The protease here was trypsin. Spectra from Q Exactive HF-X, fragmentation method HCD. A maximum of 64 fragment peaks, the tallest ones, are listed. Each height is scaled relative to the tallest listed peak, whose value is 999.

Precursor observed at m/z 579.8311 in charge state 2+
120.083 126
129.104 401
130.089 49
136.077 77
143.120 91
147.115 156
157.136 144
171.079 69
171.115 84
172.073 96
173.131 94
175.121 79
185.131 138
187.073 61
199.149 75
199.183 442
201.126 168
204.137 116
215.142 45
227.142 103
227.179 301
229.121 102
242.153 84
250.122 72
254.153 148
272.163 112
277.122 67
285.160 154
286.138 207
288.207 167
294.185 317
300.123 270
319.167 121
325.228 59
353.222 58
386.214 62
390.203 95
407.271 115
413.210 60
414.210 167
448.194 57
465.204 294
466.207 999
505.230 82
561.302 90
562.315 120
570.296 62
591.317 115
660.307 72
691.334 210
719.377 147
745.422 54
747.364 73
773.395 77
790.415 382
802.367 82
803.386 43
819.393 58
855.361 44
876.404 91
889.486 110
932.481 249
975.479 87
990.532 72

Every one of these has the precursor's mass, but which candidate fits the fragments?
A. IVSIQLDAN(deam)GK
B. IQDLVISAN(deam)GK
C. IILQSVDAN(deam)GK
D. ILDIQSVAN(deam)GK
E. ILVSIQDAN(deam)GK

C (IILQSVDAN(deam)GK). b and y ion matches: 5 for A, 5 for B, 9 for C, 6 for D and 7 for E.

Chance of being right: 98%
What each peak is:
a2	199.18
y1-H2O	129.10
b2	227.18
y9	932.48
y7	691.33
y1	147.12
y3	319.17
y2	204.14
y4	390.20
y8-NH3	802.37
y5	505.23
y8	819.39
y1-NH3	130.09